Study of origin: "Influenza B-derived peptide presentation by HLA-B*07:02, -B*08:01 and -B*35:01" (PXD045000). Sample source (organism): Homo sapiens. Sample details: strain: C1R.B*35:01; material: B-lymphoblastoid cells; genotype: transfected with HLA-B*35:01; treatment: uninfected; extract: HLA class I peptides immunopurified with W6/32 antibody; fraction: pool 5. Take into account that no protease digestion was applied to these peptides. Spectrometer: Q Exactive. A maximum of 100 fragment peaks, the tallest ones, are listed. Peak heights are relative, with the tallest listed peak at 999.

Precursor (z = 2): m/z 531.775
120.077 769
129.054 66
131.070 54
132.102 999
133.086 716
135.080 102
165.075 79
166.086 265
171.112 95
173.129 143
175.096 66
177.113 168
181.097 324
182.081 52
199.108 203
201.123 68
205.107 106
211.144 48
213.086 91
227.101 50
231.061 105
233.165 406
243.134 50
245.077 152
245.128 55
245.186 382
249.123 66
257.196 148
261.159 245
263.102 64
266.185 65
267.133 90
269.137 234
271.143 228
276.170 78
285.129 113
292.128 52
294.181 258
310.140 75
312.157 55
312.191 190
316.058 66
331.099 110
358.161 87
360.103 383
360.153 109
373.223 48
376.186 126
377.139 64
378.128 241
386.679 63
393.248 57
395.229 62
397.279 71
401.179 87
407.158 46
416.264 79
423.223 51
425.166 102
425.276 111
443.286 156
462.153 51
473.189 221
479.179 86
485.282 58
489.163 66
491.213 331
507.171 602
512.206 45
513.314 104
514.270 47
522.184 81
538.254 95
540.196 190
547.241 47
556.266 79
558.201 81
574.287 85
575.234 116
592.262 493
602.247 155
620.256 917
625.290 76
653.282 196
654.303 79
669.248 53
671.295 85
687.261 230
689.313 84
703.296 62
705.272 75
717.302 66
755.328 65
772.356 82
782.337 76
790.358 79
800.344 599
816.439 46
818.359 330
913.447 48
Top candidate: IFDDEPTII
Match confidence: 0.99
Molecular formula: C49H75N9O17 | Monoisotopic mass: 1061.5281 Da | Matched intensity: 45% | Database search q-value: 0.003 | Source protein: UMP-CMP kinase 2, mitochondrial (CMPK2, Q5EBM0) | Position in protein: 294-302 | Observed mass: 1061.535 Da | Residues the ladder does not order: I1-F2
Ions assigned: y1 = 132.102, a2 = 233.165, y2 = 245.186, b2 = 261.159, internal-PTI-H2O = 294.181, internal-PTI = 312.191, internal-DDE = 360.103, b3 = 376.186, internal-FDD = 378.128, y4-H2O = 425.276, y4 = 443.286, b4 = 491.213, internal-FDDE = 507.171, a5 = 592.262, b5-H2O = 602.247, b5 = 620.256, a6 = 689.313, b6 = 717.302, a7 = 790.358, b7-H2O = 800.344, b7 = 818.359